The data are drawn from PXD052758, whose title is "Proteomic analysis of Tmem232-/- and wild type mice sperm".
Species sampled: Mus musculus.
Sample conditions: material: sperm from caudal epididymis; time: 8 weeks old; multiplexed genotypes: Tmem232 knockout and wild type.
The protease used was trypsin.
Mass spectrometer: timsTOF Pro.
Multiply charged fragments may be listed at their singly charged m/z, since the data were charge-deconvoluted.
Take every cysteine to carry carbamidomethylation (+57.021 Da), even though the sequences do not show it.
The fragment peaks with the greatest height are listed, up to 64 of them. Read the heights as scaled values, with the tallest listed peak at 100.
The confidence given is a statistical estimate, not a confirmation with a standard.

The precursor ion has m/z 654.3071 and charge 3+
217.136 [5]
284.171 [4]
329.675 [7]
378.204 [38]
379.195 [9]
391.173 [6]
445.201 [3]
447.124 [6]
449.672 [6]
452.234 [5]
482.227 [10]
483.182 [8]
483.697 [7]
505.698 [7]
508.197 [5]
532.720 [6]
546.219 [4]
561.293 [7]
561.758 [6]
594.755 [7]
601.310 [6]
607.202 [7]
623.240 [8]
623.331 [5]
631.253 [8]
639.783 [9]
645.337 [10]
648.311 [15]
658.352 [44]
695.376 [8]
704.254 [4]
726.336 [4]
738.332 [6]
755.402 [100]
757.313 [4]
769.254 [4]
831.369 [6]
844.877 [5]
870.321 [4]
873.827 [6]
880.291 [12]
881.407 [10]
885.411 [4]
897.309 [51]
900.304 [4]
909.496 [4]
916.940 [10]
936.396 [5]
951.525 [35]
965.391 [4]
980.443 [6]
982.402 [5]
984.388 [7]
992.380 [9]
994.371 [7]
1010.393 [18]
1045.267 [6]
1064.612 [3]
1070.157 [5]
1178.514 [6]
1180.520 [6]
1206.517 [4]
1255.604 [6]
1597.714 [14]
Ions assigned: y5 = 561.293, y6 +P = 658.352, y6^2 = 329.675, y7 +P = 755.402, y7^2 = 378.204, y9 +PV = 951.525, y10 +I = 1064.612, y16^2 = 881.407, y17^2 +A = 916.940, b6 = 623.240, b8 +CN = 897.309, b9 +I = 1010.393, b11 +PV = 1206.517, b8-NH3 = 880.291, b9-H2O = 992.380, a9 = 982.402, a11 = 1178.514, precursor-H2O^3 = 648.311
Assignment: QATQGDCNIPVPPATDVR plus a sodium ion in place of a proton (+21.982 Da), site not determined 40%; alternatively anything else 60%
Neutral mass: 1959.899 Da